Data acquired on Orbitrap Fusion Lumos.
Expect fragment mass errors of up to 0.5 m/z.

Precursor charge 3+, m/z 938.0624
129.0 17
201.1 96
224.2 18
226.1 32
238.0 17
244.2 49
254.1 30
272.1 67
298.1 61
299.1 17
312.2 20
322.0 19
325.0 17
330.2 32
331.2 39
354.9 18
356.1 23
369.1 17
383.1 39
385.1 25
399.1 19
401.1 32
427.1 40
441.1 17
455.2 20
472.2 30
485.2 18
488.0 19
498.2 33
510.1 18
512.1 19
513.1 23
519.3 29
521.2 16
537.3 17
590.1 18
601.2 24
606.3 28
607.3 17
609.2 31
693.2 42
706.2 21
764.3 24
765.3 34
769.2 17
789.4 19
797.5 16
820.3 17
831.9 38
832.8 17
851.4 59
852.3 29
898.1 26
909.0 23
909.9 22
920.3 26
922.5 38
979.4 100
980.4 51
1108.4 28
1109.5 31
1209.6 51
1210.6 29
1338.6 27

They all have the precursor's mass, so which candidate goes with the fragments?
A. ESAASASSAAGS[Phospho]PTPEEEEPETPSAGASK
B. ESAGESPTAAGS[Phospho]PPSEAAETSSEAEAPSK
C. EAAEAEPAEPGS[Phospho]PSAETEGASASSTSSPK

C

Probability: 0.95
Fragment annotation: b2+ = 201.1 | y2-H2O+ = 226.1 | y2+ = 244.2 | b3-H2O+ = 254.1 | b3+ = 272.1 | y3+ = 331.2 | b4-H2O+ or y8++ = 383.1 | b4+ = 401.1 | b5+ = 472.2 | y5+ = 519.3 | b6+ = 601.2 | y6+ = 606.3 | y7+ = 693.2 | y8+ = 764.3 | b8+ = 769.2 | y17++ = 797.5 | y18-H3PO4++ = 831.9 | y9+ = 851.4 | y9+ iso1 = 852.3 | y10+ = 922.5 | y11+ = 979.4 | y11+ iso1 = 980.4 | y12+ = 1108.4 | y13+ = 1209.6 | y13+ iso1 = 1210.6 | y14+ = 1338.6